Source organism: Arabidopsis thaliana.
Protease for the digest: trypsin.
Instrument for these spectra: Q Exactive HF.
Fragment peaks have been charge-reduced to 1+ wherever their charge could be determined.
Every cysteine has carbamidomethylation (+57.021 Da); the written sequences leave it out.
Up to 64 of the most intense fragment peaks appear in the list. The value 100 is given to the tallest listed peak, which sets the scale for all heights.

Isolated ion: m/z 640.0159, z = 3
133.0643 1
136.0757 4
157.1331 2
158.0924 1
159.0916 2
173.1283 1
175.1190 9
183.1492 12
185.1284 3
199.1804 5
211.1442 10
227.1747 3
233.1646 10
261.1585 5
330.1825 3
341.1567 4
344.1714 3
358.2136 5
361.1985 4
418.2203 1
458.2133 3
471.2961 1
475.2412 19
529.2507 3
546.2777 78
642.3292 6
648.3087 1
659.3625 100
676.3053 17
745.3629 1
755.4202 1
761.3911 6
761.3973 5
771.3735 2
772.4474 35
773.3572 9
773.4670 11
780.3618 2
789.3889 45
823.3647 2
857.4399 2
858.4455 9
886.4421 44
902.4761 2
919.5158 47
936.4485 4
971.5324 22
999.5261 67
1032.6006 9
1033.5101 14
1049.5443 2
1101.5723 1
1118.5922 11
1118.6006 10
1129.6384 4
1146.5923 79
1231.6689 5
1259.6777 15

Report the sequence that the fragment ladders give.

The precursor ion at m/z 640.0159 carries charge 3+, so its neutral mass is 1917.026 Da.

Beginning at water plus a proton (19.018), read the y ions from the C-terminus:
y1 175.1190: +156.1012 = R
y2 361.1985: +186.0795 = W
y3 475.2412: +114.0427 = N
y4 546.2777: +71.0365 = A
y5 659.3625: +113.0848 = L/I
y6 772.4474: +113.0849 = L/I
y7 919.5158: +147.0684 = F
y8 1032.6006: +113.0848 = L/I
Between the last y ion and the whole peptide (MH+): 885.43 = an unassigned stretch

Reading the b ions from the N-terminus, with a proton (1.007) as the start:
b ion 418.2203: +417.2130 = an unassigned stretch
b ion 676.3053: +258.0850 = maybe E + E
b ion 789.3889: +113.0836 = L/I
b ion 886.4421: +97.0532 = P
b ion 999.5261: +113.0840 = L/I
b ion 1146.5923: +147.0662 = F
b ion 1259.6777: +113.0854 = L/I

These steps get as far as (417.2130 Da)(258.0850 Da)LPLFLLANWR, leaving the gaps open. Read L as L or I.

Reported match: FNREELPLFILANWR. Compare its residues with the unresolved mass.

417.2130 Da is FNR, whose residues add up to 417.212.
258.0850 Da is EE, whose residues add up to 258.085.
The whole peptide comes to 1917.026 Da, against 1917.026 measured.

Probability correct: 0.99
Peak identities: y1 (175.12); y2 (361.20); y3 (475.24); y4 (546.28); y5 (659.36); y5^2 (330.18); y6 (772.45); y7 (919.52); y8 (1032.60); b3 (418.22); b5 (676.31); b6 (789.39); b7 (886.44); b8 (999.53); b9 (1146.59); b10 (1259.68); y1-NH3 (158.09); y2-NH3 (344.17); y3-NH3 (458.21); y6-NH3 (755.42); b4-H2O (529.25); b6-H2O (771.37); a5 (648.31); a6 (761.40); a7 (858.45); a8 (971.53); a9 (1118.60); int. LA-CO (157.13); int. LP-CO (183.15); int. LA (185.13); int. IL-CO (199.18); int. LP (211.14); int. IL (227.17); int. LF-CO (233.16); int. LF (261.16); int. PLF (358.21); int. LPLF (471.30); imm(W) (159.09)